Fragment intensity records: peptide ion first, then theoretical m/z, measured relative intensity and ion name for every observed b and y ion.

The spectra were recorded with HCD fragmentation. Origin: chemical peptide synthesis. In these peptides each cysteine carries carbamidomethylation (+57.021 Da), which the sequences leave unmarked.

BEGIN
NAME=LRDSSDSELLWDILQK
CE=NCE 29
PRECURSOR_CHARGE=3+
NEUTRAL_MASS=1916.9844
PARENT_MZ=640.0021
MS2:
147.113,10.0 = y1
275.171,12.0 = y2
381.175,3.0 = b7^2
388.255,14.0 = y3
401.727,6.0 = y6^2
445.696,12.0 = b8^2
458.269,6.0 = y7^2
472.251,1.0 = b4
501.340,14.0 = y4
502.238,13.0 = b9^2
558.780,5.0 = b10^2
559.283,4.0 = b5
616.366,38.0 = y5
651.820,4.0 = b11^2
674.310,16.0 = b6
709.333,6.0 = b12^2
761.342,9.0 = b7
802.446,100.0 = y6
890.385,86.0 = b8
915.530,34.0 = y7
1003.469,59.0 = b9
1028.614,7.0 = y8
1116.553,22.0 = b10
1417.659,3.0 = b12
END

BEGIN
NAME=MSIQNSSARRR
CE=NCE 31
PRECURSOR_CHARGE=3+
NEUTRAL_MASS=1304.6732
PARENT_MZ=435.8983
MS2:
175.119,18.0 = y1
219.080,11.0 = b2
366.715,2.0 = y6^2
423.736,14.0 = y7^2
487.766,48.0 = y8^2
544.308,43.0 = y9^2
587.824,100.0 = y10^2
END

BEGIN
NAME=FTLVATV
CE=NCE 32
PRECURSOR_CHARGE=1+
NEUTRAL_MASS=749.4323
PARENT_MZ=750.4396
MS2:
219.134,56.5 = y2
249.123,100.0 = b2
290.171,13.0 = y3
362.207,100.0 = b3
389.239,4.3 = y4
461.276,56.5 = b4
532.313,17.4 = b5
633.361,8.7 = b6
END

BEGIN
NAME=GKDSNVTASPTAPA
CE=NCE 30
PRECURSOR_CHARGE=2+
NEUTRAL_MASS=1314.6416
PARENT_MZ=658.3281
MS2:
187.108,100.0 = y2
258.145,9.0 = y3
456.245,6.0 = y5
543.277,3.0 = y6
565.278,1.0 = b12^2
601.294,5.0 = b6
702.342,2.0 = b7
773.379,5.0 = b8
860.411,10.0 = b9
957.464,2.0 = b10
1058.511,4.0 = b11
1129.548,32.0 = b12
1130.532,16.0 = y12
END

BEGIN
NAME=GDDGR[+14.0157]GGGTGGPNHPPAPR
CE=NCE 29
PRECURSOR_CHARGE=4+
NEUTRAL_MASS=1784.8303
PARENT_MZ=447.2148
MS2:
173.056,24.0 = b2
220.634,3.0 = y4^2
269.161,39.0 = y5^2
272.172,2.0 = y2
288.083,3.0 = b3
295.828,6.0 = y8^3
314.835,2.0 = y9^3
337.690,6.0 = y6^2
394.712,2.0 = y7^2
440.262,23.0 = y4
443.238,11.0 = y8^2
471.749,12.0 = y9^2
500.260,66.0 = y10^2
537.314,80.0 = y5
538.601,100.0 = y17^3
550.783,3.0 = y11^2
572.242,1.0 = b6
576.944,5.0 = y18^3
579.294,2.0 = y12^2
629.264,5.0 = b7
636.316,2.0 = y14^2
674.373,5.0 = y6
686.285,6.0 = b8
787.333,2.0 = b9
788.416,1.0 = y7
END

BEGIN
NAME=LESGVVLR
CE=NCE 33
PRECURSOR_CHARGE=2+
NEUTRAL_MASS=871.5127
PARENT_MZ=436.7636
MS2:
175.119,36.0 = y1
243.134,16.0 = b2
288.203,9.0 = y2
387.271,11.0 = y3
486.340,4.0 = y4
543.361,13.0 = y5
630.393,100.0 = y6
759.436,27.0 = y7
END

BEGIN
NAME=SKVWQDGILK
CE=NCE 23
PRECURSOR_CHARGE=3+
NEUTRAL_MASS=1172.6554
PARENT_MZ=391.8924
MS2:
147.113,28.0 = y1
215.655,1.0 = y4^2
216.134,32.0 = b2
251.145,23.0 = b4^2
260.197,36.0 = y2
273.168,3.0 = y5^2
315.203,16.0 = b3
337.198,3.0 = y6^2
372.687,8.0 = b6^2
373.281,9.0 = y3
401.198,5.0 = b7^2
430.237,8.0 = y7^2
430.302,43.0 = y4
479.771,3.0 = y8^2
501.282,21.0 = b4
543.819,10.0 = y9^2
545.329,100.0 = y5
673.388,19.0 = y6
801.389,6.0 = b7
859.467,2.0 = y7
914.473,1.0 = b8
END

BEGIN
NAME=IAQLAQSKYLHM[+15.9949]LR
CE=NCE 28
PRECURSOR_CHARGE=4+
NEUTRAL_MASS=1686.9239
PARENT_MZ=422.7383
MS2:
175.119,11.5 = y1
185.128,34.6 = b2
286.652,10.3 = y4^2
288.203,9.0 = y2
313.187,26.9 = b3
326.185,2.6 = y7^3
343.194,3.8 = y5^2
355.195,1.3 = y8^3
397.882,2.6 = y9^3
421.561,16.7 = y10^3
424.726,9.0 = y6^2
435.238,17.9 = y3
459.255,17.9 = y11^3
488.773,9.0 = y7^2
501.942,6.4 = y12^3
502.282,5.1 = b9^2
505.278,3.8 = b13^3
525.621,21.8 = y13^3
532.289,38.5 = y8^2
572.297,26.9 = y4
596.319,28.2 = y9^2
631.837,100.0 = y10^2
685.381,14.1 = y5
688.379,87.2 = y11^2
712.399,7.7 = b7
752.409,1.3 = y12^2
848.445,17.9 = y6
976.540,2.6 = y7
1063.572,5.1 = y8
END

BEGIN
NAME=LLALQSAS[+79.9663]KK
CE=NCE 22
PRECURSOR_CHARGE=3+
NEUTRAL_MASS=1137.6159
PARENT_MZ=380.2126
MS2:
147.113,9.0 = y1
227.175,31.0 = b2
275.208,2.0 = y2
298.213,5.0 = b3
364.671,3.0 = y6^2
421.213,17.0 = y7^2
456.731,100.0 = y8^2
496.762,2.0 = b9^2
513.273,40.0 = y9^2
600.275,7.0 = y5
728.334,7.0 = y6
841.418,4.0 = y7
END

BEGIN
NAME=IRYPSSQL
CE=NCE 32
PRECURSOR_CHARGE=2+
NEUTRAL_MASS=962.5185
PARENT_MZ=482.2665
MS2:
132.102,71.0 = y1
260.160,7.0 = y2
265.658,5.0 = b4^2
270.192,44.0 = b2
309.174,19.0 = b5^2
352.690,7.0 = b6^2
433.256,74.0 = b3
530.309,7.0 = b4
531.277,6.0 = y5
617.341,100.0 = b5
694.341,4.0 = y6
704.373,89.0 = b6
832.431,79.0 = b7
850.442,14.0 = y7
END

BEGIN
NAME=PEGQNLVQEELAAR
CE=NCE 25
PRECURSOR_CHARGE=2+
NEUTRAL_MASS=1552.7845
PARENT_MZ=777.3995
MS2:
227.103,42.8 = b2
317.193,14.3 = y3
412.183,28.6 = b4
430.277,14.3 = y4
559.320,14.3 = y5
639.310,28.6 = b6
688.362,28.6 = y6
738.378,28.6 = b7
816.421,100.0 = y7
915.489,100.0 = y8
1028.573,28.6 = y9
1142.616,42.8 = y10
1327.696,57.1 = y12
END

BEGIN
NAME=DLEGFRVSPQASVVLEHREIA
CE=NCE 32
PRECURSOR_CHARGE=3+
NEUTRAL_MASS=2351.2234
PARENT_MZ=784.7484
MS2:
203.139,8.0 = y2
229.118,46.0 = b2
313.174,11.0 = y5^2
358.161,26.0 = b3
377.696,7.0 = y6^2
415.182,5.0 = b4
434.238,19.0 = y7^2
452.730,7.0 = b8^2
483.772,16.0 = y8^2
488.283,16.0 = y4
501.256,11.0 = b9^2
533.306,9.0 = y9^2
565.285,25.0 = b10^2
576.822,6.0 = y10^2
600.804,33.0 = b11^2
612.341,7.0 = y11^2
625.342,65.0 = y5
644.320,24.0 = b12^2
718.352,8.0 = b6
743.388,6.0 = b14^2
754.384,68.0 = y6
817.420,15.0 = b7
867.468,100.0 = y7
904.452,54.0 = b8
966.537,89.0 = y8
998.042,22.0 = y18^2
1062.563,31.0 = y19^2
1065.605,22.0 = y9
1129.564,13.0 = b10
1152.637,23.0 = y10
1200.601,12.0 = b11
1223.674,13.0 = y11
1287.633,17.0 = b12
1386.701,9.0 = b13
END